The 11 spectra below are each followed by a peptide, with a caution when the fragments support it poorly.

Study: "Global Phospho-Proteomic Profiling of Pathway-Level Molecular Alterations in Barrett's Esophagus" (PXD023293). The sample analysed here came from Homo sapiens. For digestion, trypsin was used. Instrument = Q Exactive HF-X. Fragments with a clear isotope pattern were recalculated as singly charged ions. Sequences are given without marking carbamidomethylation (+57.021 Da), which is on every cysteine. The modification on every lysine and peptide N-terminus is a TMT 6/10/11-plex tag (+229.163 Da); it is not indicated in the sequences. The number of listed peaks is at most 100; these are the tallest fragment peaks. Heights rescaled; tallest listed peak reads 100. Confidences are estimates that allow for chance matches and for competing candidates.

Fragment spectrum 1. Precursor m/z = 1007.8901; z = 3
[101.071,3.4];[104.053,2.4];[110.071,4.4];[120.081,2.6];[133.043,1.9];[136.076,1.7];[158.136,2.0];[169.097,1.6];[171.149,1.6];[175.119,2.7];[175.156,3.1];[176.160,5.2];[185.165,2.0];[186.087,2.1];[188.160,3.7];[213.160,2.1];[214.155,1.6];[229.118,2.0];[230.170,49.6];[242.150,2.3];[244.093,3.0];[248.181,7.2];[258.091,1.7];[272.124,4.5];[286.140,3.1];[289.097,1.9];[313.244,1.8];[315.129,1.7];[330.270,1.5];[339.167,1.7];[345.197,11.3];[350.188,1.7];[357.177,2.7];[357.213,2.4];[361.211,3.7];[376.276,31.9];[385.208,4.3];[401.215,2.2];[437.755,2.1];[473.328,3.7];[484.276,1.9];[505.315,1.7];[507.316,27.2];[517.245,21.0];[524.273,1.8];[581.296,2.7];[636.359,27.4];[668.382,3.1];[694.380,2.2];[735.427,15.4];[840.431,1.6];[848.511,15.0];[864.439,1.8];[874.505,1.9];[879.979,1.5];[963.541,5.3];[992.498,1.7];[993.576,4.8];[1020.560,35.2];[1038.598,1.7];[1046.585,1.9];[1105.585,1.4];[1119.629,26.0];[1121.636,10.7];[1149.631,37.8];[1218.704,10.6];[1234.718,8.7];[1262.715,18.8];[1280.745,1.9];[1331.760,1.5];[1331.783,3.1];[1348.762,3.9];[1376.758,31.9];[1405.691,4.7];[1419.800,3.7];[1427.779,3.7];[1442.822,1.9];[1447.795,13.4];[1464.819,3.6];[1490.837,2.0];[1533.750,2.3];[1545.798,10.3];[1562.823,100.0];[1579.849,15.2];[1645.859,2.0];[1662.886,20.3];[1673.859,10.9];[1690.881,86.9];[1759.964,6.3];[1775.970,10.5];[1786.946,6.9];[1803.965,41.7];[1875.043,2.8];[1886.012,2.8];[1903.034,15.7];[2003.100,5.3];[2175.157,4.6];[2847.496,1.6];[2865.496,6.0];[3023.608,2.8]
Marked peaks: 376.276 is y1, 507.316 is y2, 636.359 is y3, 735.427 is y4, 848.511 is y5, 963.541 is y6, 1020.560 is y7, 1119.629 is y8, 1218.704 is y9, 1331.783 is y10, 345.197 is b1, 517.245 is b3, 874.505 is b4, 437.755 is b4²⁺, 1149.631 is b6, 1262.715 is b7, 1376.758 is b8, 1447.795 is b9, 1562.823 is b10, 1690.881 is b11, 1803.965 is b12, 1903.034 is b13, 1442.822 is y11-NH3, 1545.798 is b10-NH3, 1673.859 is b11-NH3, 1786.946 is b12-NH3, 1886.012 is b13-NH3, 1121.636 is a6, 1234.718 is a7, 1348.762 is a8, 1419.800 is a9, 1662.886 is a11, 1775.970 is a12, 1875.043 is a13, 185.165 is internal LV-CO, 186.087 is internal NA, 213.160 is internal LV, 214.155 is internal QI-CO, 229.118 is internal DL, 242.150 is internal QI, 244.093 is internal DQ, 272.124 is internal VGD, 286.140 is internal GDL, 315.129 is internal ADQ, 357.177 is internal DQL, 385.208 is internal VGDL, 101.071 is imm Q, 104.053 is imm M, 120.081 is imm F, 230.170 is tag ion
Top hit: DGDKFQINADQLVVGDLVEMK
Confidence: almost certain

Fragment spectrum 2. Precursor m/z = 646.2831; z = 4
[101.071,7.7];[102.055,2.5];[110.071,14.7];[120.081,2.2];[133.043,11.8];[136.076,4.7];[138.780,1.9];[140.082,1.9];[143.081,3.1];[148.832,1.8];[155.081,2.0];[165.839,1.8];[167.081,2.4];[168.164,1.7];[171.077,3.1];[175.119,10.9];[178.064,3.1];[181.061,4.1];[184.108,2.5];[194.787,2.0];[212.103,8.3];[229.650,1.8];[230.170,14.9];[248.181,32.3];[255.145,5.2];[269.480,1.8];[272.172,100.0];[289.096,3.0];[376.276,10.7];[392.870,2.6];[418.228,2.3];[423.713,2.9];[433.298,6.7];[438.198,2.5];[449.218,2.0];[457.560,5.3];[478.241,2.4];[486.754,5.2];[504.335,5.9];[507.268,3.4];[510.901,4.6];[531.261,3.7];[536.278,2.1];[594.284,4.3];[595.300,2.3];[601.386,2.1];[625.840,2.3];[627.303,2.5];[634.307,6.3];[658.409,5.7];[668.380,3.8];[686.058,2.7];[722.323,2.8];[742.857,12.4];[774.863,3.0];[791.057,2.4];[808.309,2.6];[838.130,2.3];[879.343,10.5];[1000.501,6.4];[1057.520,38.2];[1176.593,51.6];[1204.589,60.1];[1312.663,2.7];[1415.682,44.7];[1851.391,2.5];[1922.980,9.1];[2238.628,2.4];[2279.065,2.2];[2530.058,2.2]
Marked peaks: 175.119 is y1, 272.172 is y2, 808.309 is y6, 879.343 is y7, 1000.501 is b6, 1057.520 is b7, 1204.589 is b8, 1415.682 is b10, 255.145 is y2-NH3, 423.713 is b5-NH3²⁺, 594.284 is b8-NH3²⁺, 1176.593 is a8, 155.081 is internal PG, 184.108 is internal PN-CO, 212.103 is internal PN, 289.096 is internal CQ, 101.071 is imm Q, 110.071 is imm H, 120.081 is imm F, 133.043 is imm C(cam), 136.076 is imm Y, 230.170 is tag ion
Top hit: CRPGYHGFPNCQACTCDPR
Confidence: highly likely

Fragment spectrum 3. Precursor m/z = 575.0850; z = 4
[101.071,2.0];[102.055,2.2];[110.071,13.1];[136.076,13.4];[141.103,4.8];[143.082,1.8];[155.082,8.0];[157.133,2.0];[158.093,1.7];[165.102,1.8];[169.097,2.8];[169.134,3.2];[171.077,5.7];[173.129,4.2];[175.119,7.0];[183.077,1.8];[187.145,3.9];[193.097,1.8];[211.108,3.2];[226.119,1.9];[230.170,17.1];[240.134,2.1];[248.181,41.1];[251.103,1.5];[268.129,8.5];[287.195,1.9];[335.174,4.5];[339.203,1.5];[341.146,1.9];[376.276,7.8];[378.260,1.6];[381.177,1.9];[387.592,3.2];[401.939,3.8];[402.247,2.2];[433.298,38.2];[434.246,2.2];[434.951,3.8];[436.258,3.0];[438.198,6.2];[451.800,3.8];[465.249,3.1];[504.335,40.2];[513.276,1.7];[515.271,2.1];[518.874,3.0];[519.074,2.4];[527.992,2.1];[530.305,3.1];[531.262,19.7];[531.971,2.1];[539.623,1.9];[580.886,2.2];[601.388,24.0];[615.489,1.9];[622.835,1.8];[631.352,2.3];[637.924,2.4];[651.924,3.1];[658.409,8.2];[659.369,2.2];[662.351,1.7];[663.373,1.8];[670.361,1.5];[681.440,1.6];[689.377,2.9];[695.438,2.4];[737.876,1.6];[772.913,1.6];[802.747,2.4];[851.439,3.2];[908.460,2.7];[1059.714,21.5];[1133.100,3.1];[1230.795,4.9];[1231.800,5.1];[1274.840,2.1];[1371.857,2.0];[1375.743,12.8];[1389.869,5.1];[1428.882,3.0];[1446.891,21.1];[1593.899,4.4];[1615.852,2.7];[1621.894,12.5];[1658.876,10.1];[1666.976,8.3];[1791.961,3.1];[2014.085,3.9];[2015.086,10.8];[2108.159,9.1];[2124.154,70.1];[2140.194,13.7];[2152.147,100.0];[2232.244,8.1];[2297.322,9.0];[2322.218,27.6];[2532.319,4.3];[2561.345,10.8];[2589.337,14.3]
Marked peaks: 175.119 is y1, 402.247 is y3, 530.305 is y4, 631.352 is y5, 851.439 is y7, 908.460 is y8, 1059.714 is b3, 580.886 is b4²⁺, 387.592 is b4³⁺, 1231.800 is b5, 651.924 is b6²⁺, 434.951 is b6³⁺, 1389.869 is b7, 695.438 is b7²⁺, 1446.891 is b8, 1666.976 is b10, 158.093 is y1-NH3, 513.276 is y4-NH3, 670.361 is y6-H2O, 1371.857 is b7-H2O, 1428.882 is b8-H2O, 2297.322 is prec, 101.071 is imm Q, 136.076 is imm Y, 230.170 is tag ion
Top hit: KKDTAASGYGTQNIR
Confidence: highly likely

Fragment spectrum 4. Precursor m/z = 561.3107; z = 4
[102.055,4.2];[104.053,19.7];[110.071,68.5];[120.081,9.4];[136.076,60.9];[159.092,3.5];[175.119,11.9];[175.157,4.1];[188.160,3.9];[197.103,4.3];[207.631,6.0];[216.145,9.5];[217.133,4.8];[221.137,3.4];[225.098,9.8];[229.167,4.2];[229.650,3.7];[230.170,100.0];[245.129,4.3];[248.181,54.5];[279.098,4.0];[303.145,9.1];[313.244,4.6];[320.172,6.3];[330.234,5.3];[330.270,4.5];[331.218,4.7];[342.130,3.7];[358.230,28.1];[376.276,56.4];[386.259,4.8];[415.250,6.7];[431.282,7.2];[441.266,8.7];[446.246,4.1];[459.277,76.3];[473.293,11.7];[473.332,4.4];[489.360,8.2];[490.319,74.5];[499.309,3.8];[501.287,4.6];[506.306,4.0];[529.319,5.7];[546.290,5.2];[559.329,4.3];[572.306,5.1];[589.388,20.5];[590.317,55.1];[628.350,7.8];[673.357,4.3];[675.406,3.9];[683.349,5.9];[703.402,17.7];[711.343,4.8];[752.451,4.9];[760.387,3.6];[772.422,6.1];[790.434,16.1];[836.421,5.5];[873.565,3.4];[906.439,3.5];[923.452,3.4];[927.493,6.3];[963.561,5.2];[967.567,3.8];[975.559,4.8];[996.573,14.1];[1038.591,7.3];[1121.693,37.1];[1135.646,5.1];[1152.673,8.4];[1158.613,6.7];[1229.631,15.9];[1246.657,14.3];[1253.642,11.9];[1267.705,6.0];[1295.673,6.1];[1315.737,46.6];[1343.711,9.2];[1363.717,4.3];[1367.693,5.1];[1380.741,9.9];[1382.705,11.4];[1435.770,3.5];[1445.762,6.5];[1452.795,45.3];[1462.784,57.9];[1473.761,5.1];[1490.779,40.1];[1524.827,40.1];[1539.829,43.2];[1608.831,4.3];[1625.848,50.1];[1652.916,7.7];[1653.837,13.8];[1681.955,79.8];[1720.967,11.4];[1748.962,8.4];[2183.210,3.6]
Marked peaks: 376.276 is y1, 490.319 is y2, 589.388 is y3, 752.451 is y4, 996.573 is y6, 1152.673 is y7, 1315.737 is y8, 1452.795 is y9, 1539.829 is y10, 1652.916 is y11, 358.230 is b1, 459.277 is b2, 590.317 is b3, 703.402 is b4, 790.434 is b5, 927.493 is b6, 1246.657 is b8, 1343.711 is b9, 1490.779 is b10, 1653.837 is b11, 473.293 is y2-NH3, 1135.646 is y7-NH3, 1435.770 is y9-NH3, 441.266 is b2-H2O, 572.306 is b3-H2O, 772.422 is b5-H2O, 1229.631 is b8-NH3, 1473.761 is b10-NH3, 330.234 is a1, 431.282 is a2, 675.406 is a4, 1462.784 is a10, 1625.848 is a11, 197.103 is internal SH-CO, 217.133 is internal PF-CO, 225.098 is internal SH, 245.129 is internal PF, 320.172 is internal YR, 104.053 is imm M, 110.071 is imm H, 120.081 is imm F, 136.076 is imm Y, 230.170 is tag ion
Top hit: QTMLSHYRPFYVNK
Confidence: almost certain

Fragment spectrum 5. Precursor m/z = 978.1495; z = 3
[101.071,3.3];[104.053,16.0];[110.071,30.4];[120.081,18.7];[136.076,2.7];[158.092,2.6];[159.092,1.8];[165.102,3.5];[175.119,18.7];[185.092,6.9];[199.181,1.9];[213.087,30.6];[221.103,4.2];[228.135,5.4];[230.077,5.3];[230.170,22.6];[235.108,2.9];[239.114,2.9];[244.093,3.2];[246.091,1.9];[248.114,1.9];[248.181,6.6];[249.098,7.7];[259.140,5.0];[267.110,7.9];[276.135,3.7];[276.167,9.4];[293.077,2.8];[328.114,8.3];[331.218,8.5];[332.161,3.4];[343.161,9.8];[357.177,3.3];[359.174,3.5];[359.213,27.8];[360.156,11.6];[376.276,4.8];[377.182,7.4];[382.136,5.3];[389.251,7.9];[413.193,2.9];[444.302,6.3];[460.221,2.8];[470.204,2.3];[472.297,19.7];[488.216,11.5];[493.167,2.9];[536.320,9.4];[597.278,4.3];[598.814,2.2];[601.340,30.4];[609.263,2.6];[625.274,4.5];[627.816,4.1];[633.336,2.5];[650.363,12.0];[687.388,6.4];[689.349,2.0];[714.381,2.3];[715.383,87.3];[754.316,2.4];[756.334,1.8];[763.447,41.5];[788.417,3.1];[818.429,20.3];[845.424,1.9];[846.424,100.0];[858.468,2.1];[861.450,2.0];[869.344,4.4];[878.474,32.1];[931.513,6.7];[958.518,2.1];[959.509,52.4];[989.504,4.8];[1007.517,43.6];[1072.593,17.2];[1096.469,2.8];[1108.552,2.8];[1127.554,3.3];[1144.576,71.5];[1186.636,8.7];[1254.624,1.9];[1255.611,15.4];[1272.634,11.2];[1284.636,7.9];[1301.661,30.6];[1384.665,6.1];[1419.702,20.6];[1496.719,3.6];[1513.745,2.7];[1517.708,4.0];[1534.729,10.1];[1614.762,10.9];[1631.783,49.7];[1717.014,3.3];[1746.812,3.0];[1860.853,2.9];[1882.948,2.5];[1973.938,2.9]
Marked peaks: 175.119 is y1, 276.167 is y2, 389.251 is y3, 536.320 is y4, 650.363 is y5, 763.447 is y6, 878.474 is y7, 1007.517 is y8, 1144.576 is y9, 1272.634 is y10, 1419.702 is y11, 1534.729 is y12, 1631.783 is y13, 1746.812 is y14, 1860.853 is y15, 1973.938 is y16, 359.213 is b1, 472.297 is b2, 601.340 is b3, 715.383 is b4, 846.424 is b5, 959.509 is b6, 1072.593 is b7, 1186.636 is b8, 1301.661 is b9, 1513.745 is b11, 158.092 is y1-NH3, 259.140 is y2-NH3, 633.336 is y5-NH3, 861.450 is y7-NH3, 989.504 is y8-H2O, 1127.554 is y9-NH3, 1254.624 is y10-H2O, 1255.611 is y10-NH3, 627.816 is y10-H2O²⁺, 1517.708 is y12-NH3, 1614.762 is y13-NH3, 1284.636 is b9-NH3, 1496.719 is b11-NH3, 331.218 is a1, 444.302 is a2, 687.388 is a4, 818.429 is a5, 931.513 is a6, 185.092 is internal DP-CO, 213.087 is internal DP, 228.135 is internal LN, 230.077 is internal ND, 239.114 is internal HE-CO, 244.093 is internal EN, 246.091 is internal NM, 249.098 is internal HE-H2O, 267.110 is internal HE, 276.135 is internal FQ, 328.114 is internal DPD, 343.161 is internal LND, 357.177 is internal IEN, 359.174 is internal NMI, 360.156 is internal PDF, 382.136 is internal HED, 413.193 is internal FQH, 488.216 is internal IENM, 625.274 is internal PDFQH, 754.316 is internal PDFQHE, 101.071 is imm Q, 104.053 is imm M, 110.071 is imm H, 120.081 is imm F, 230.170 is tag ion
Top hit: EIENMILNDPDFQHEDLNFLTR
Confidence: almost certain

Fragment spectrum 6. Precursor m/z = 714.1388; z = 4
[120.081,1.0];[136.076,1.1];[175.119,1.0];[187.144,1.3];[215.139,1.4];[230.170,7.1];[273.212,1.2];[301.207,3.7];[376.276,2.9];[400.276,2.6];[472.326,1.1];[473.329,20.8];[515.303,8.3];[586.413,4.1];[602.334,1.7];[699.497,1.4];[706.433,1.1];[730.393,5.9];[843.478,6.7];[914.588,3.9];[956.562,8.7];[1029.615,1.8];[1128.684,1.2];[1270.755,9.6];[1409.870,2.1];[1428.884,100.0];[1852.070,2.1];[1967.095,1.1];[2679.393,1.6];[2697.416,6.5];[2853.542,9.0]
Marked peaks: 175.119 is y1, 1852.070 is y11, 1967.095 is y12, 2679.393 is b16, 2853.542 is prec, 136.076 is imm Y, 230.170 is tag ion
Top hit: ELNWDDYKKQEQLETAR
Confidence: about even

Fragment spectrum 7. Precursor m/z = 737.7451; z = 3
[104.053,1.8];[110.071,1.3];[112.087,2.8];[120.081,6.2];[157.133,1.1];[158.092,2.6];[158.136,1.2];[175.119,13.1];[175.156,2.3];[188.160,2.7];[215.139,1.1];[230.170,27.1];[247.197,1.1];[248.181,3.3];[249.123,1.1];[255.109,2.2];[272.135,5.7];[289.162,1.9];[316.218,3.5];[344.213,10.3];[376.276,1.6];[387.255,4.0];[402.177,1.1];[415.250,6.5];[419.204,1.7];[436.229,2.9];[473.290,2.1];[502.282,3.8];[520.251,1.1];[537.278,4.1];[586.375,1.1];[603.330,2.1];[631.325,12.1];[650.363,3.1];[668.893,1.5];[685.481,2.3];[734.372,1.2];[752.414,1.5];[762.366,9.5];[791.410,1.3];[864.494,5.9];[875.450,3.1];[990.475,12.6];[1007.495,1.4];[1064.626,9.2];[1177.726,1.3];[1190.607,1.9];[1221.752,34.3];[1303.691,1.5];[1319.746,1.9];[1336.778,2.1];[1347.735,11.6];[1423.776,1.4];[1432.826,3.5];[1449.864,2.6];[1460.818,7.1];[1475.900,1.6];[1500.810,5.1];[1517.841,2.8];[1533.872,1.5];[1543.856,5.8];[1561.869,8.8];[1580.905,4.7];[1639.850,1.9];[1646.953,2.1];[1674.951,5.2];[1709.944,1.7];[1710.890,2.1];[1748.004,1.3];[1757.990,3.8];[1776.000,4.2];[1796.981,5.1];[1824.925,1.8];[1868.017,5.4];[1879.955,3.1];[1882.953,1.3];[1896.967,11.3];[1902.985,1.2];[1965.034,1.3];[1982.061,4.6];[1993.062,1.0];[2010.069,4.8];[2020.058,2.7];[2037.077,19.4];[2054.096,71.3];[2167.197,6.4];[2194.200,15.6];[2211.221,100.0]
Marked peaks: 175.119 is y1, 289.162 is y2, 436.229 is y3, 537.278 is y4, 650.363 is y5, 864.494 is y7, 1221.752 is y8, 1336.778 is y9, 668.893 is y9²⁺, 1449.864 is y10, 1580.905 is y11, 1709.944 is y12, 1796.981 is y13, 1868.017 is y14, 344.213 is b1, 415.250 is b2, 502.282 is b3, 631.325 is b4, 762.366 is b5, 875.450 is b6, 990.475 is b7, 1347.735 is b8, 1460.818 is b9, 1561.869 is b10, 1674.951 is b11, 1776.000 is b12, 158.092 is y1-NH3, 272.135 is y2-NH3, 419.204 is y3-NH3, 520.251 is y4-NH3, 1319.746 is y9-NH3, 1432.826 is y10-NH3, 1543.856 is b10-H2O, 1757.990 is b12-H2O, 316.218 is a1, 387.255 is a2, 603.330 is a4, 734.372 is a5, 1533.872 is a10, 1646.953 is a11, 1748.004 is a12, 2211.221 is prec, 215.139 is internal LT, 249.123 is internal TF, 473.290 is internal DK, 586.375 is internal IDK, 685.481 is internal KLTL, 104.053 is imm M, 112.087 is imm R-NH3, 120.081 is imm F, 230.170 is tag ion
Top hit: NASEMIDKLTLTFNR
Confidence: almost certain

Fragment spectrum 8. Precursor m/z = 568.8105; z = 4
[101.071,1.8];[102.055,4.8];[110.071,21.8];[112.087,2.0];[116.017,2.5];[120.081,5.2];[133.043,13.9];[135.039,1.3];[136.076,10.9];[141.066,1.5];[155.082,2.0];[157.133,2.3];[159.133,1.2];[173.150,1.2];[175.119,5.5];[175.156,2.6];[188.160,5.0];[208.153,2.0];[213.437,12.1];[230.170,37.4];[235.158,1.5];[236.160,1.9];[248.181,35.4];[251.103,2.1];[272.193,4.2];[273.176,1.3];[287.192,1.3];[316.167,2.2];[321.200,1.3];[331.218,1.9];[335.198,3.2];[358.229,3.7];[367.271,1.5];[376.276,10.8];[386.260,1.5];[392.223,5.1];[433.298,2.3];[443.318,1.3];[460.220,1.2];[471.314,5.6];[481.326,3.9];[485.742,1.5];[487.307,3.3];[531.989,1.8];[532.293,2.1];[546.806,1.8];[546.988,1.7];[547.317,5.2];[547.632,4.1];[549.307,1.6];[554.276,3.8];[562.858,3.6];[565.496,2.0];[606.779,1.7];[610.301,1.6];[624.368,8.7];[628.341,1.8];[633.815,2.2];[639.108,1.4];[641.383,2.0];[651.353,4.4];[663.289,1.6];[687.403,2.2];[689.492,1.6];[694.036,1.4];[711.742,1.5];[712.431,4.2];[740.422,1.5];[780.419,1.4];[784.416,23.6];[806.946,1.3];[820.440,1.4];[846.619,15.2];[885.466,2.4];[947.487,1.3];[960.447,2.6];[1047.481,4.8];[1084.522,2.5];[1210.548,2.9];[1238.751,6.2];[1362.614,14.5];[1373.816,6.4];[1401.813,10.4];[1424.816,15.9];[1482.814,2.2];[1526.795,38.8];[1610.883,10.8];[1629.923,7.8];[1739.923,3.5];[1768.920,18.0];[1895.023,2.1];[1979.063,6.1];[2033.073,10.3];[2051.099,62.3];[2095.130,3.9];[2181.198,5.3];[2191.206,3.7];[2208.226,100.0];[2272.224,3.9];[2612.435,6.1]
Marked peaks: 376.276 is y1, 367.271 is y2²⁺, 846.619 is y3, 481.326 is y4²⁺, 562.858 is y5²⁺, 1238.751 is y6, 1424.816 is y8, 1739.923 is y11, 784.416 is b5-CH4SO, 1084.522 is b8-CH4SO, 1362.614 is b10-CH4SO, 2272.224 is prec, 102.055 is imm E, 112.087 is imm R-NH3, 136.076 is imm Y, 230.170 is tag ion
Top hit: M(+15.99)RAEDGENYDIKK
Confidence: highly likely

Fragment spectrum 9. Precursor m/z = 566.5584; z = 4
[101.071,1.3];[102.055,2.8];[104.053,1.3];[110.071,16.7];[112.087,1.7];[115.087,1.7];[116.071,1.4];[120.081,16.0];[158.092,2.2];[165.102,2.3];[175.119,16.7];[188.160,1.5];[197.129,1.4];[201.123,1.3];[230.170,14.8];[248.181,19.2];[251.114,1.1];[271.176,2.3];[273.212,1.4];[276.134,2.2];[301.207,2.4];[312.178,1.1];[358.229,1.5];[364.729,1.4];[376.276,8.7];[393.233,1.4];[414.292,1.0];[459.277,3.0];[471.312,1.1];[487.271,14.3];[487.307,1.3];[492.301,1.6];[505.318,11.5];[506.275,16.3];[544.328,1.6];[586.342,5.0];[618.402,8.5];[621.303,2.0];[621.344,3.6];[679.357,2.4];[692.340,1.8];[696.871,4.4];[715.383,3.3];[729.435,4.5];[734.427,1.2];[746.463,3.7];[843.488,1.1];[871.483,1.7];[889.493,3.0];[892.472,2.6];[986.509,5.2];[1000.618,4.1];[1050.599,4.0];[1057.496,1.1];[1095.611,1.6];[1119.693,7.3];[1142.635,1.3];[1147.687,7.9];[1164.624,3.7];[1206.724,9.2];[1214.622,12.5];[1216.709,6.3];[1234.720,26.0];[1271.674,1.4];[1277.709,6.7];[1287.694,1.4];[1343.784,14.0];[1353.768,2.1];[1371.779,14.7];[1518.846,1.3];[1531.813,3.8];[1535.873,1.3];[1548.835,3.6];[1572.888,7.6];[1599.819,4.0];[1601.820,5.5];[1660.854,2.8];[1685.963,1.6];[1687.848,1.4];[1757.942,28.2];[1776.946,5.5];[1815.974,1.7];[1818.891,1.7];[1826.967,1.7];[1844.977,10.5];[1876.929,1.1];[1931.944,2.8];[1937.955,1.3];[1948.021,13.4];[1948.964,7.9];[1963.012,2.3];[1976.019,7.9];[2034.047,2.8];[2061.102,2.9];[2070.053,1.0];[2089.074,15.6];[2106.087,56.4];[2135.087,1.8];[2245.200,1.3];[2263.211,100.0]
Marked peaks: 175.119 is y1, 506.275 is y4, 621.303 is y5, 692.340 is y6, 1164.624 is y8, 1277.709 is y9, 696.871 is y10²⁺, 1548.835 is y11, 1776.946 is y13, 1963.012 is y15, 301.207 is b1, 358.229 is b2, 487.271 is b3, 586.342 is b4, 715.383 is b5, 871.483 is b6, 986.509 is b7, 1214.622 is b9, 1757.942 is b12, 1844.977 is b13, 1976.019 is b14, 158.092 is y1-NH3, 271.176 is y2-NH3, 1531.813 is y11-NH3, 1660.854 is y12-NH3, 1826.967 is b13-H2O, 273.212 is a1, 459.277 is a3, 843.488 is a6, 1948.021 is a14, 2263.211 is prec, 544.328 is internal DKA, 102.055 is imm E, 104.053 is imm M, 112.087 is imm R-NH3, 230.170 is tag ion
Top hit: AGEVERDLDKADSMIR
Confidence: almost certain

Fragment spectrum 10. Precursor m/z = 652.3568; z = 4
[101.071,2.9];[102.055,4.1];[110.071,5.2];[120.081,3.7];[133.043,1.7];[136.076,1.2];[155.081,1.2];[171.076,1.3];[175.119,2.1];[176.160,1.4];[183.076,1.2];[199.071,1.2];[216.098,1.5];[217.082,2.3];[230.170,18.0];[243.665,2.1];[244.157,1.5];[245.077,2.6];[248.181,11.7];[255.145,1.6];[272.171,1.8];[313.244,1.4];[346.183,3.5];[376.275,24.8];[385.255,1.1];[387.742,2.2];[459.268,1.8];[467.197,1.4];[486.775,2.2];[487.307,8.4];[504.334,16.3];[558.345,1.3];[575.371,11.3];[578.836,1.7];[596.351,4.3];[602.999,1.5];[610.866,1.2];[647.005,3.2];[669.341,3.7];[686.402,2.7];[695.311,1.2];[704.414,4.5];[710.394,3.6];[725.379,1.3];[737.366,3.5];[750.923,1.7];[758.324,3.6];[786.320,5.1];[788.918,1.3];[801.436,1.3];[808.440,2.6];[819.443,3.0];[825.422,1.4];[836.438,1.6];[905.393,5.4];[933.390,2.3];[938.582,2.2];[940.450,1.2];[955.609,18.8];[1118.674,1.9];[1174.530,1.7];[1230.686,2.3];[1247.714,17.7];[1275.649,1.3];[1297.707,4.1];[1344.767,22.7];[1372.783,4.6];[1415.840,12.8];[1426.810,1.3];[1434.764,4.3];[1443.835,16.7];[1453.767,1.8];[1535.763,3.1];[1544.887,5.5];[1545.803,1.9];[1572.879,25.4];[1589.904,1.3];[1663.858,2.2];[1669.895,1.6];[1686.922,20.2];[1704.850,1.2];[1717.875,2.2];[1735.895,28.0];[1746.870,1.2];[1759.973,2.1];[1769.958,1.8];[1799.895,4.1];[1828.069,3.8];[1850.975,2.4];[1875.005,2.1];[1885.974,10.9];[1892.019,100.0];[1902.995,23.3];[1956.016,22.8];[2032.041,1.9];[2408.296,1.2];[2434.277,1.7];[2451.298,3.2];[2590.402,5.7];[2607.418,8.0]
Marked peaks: 376.275 is y1, 504.334 is y2, 575.371 is y3, 704.414 is y4, 819.443 is y5, 955.609 is b4, 1118.674 is b5, 1247.714 is b6, 1344.767 is b7, 1443.835 is b8, 1572.879 is b9, 1686.922 is b10, 1902.995 is b12, 2032.041 is b13, 487.307 is y2-NH3, 244.157 is y2-NH3²⁺, 558.345 is y3-NH3, 686.402 is y4-H2O, 801.436 is y5-H2O, 938.582 is b4-NH3, 1230.686 is b6-NH3, 1426.810 is b8-NH3, 1669.895 is b10-NH3, 1769.958 is b11-H2O, 1885.974 is b12-NH3, 1415.840 is a8, 1544.887 is a9, 1875.005 is a12, 199.071 is internal TD-H2O, 216.098 is internal NT, 217.082 is internal TD, 245.077 is internal DE, 101.071 is imm Q, 102.055 is imm E, 136.076 is imm Y, 230.170 is tag ion
Top hit: RKPDYEPVENTDEAQK
Confidence: almost certain

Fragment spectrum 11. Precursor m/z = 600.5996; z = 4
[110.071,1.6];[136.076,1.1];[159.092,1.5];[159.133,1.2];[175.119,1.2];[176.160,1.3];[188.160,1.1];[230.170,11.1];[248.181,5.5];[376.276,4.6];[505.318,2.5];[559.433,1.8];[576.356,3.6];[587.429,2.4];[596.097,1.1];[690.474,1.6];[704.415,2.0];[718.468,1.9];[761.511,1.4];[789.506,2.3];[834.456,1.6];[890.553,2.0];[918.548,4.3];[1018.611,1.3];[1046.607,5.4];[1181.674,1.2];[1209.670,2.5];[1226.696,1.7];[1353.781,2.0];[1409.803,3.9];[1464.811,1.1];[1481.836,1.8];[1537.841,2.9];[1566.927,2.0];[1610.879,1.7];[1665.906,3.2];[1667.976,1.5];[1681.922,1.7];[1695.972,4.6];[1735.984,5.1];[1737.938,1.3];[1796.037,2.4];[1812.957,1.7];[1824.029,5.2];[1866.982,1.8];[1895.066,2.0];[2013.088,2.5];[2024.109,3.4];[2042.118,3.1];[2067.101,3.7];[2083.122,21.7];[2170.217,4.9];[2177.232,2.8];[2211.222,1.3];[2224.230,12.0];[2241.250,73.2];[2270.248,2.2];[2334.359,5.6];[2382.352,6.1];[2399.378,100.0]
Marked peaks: 376.276 is y1, 505.318 is y2, 576.356 is y3, 704.415 is y4, 1353.781 is y7, 1481.836 is y8, 1610.879 is y9, 1681.922 is y10, 1812.957 is y11, 587.429 is b1, 718.468 is b2, 789.506 is b3, 918.548 is b4, 1046.607 is b5, 1209.670 is b6, 1566.927 is b7, 1695.972 is b8, 1824.029 is b9, 1895.066 is b10, 2024.109 is b11, 1464.811 is y8-NH3, 559.433 is a1, 690.474 is a2, 761.511 is a3, 890.553 is a4, 1018.611 is a5, 1181.674 is a6, 1667.976 is a8, 1796.037 is a9, 596.097 is prec-H2O⁴⁺, 2399.378 is prec, 136.076 is imm Y, 230.170 is tag ion
Top hit: KMAEQYKEQAEK
Confidence: almost certain